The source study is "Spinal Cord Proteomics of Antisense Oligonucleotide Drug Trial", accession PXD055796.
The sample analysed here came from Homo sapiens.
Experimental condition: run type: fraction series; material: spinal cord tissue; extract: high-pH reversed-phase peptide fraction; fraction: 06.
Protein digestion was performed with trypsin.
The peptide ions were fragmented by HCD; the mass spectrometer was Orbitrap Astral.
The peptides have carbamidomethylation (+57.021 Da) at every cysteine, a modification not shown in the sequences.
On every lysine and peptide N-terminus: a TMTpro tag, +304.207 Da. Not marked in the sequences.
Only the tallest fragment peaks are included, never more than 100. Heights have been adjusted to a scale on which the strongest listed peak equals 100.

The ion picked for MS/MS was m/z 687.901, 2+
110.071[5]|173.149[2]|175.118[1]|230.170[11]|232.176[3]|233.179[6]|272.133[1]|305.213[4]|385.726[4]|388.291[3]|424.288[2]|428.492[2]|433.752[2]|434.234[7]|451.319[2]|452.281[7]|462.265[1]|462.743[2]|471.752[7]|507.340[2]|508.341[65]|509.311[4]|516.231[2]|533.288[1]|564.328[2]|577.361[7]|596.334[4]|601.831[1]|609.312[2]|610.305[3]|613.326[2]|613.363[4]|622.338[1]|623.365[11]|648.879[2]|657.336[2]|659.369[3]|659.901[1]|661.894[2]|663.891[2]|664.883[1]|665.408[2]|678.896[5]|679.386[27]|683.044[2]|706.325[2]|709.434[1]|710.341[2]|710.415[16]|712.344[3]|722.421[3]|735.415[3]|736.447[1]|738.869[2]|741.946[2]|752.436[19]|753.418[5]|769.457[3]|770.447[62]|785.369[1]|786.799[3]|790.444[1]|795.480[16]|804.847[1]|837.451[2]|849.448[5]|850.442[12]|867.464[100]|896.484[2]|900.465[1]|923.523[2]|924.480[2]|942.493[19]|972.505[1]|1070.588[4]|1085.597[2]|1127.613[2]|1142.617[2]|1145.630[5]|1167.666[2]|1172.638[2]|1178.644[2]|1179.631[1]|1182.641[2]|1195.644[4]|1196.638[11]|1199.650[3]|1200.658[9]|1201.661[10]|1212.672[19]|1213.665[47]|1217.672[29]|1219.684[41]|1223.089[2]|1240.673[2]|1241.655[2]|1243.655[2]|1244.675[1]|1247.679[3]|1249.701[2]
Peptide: FGSRN(+0.98)GK (secure)
Mods: deamidation on N5 | Chemical formula: C48[13C]14H101N13[15N]4O17 | Theoretical neutral mass: 1373.7912 Da | Share of listed intensity explained: 38% | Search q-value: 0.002 | Taxon: Homo sapiens | Residues the ladder does not order: none
Peak labels:
m/z 305.213: tag ion
m/z 424.288: a(1)
m/z 433.752: y(5)++
m/z 434.234: b(5)++
m/z 451.319: y(1)
m/z 452.281: b(1)
m/z 462.265: y(6)++
m/z 462.743: b(6)++
m/z 508.341: y(2)
m/z 596.334: b(3)
m/z 623.365: y(3)
m/z 678.896: prec-H2O++
m/z 679.386: prec-NH3++
m/z 735.415: b(4)-NH3
m/z 752.436: b(4)
m/z 849.448: b(5)-H2O
m/z 850.442: b(5)-NH3
m/z 867.464: b(5)
m/z 896.484: a(6)
m/z 923.523: y(6)
m/z 924.480: b(6)